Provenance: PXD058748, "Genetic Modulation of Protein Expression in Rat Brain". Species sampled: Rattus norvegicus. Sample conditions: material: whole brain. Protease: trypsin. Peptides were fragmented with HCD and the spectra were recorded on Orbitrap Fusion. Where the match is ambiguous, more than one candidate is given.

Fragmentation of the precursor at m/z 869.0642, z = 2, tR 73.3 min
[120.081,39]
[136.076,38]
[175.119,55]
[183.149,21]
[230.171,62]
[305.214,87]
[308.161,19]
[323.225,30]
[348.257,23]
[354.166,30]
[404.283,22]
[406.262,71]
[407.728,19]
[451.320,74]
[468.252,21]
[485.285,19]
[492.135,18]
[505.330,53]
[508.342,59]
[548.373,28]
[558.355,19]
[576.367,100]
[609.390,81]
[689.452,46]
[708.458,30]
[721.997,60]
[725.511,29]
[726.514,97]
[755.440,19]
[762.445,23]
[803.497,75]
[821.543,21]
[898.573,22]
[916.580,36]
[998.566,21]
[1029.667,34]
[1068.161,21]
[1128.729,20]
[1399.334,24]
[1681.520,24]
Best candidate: [TMTpro]-TVALNLLVTGK[TMTpro], probability 99%
Modifications: a TMTpro tag on the N-terminus and a TMTpro tag on K11
Molecular formula: C67[13C]14H143N15[15N]4O21
Explained intensity: 54%
Backbone bonds with an ion: 10 of 10
Protein: Neurexophilin-3 (Nxph3, Q9Z2N5)
Location: 111-121
Order not fixed by the main ion series: none
Peaks accounted for: cleaved tag (305.21), b1+ (406.26), y1+ (451.32), b2+ (505.33), y2+ (508.34), a3+ (548.37), b3-H2O+ (558.36), b3+ (576.37), y3+ (609.39), b4+ (689.45), y4+ (708.46), b5+ (803.50), y5+ (821.54), b6-H2O+ (898.57), b6+ (916.58), b7+ (1029.67), b8+ (1128.73)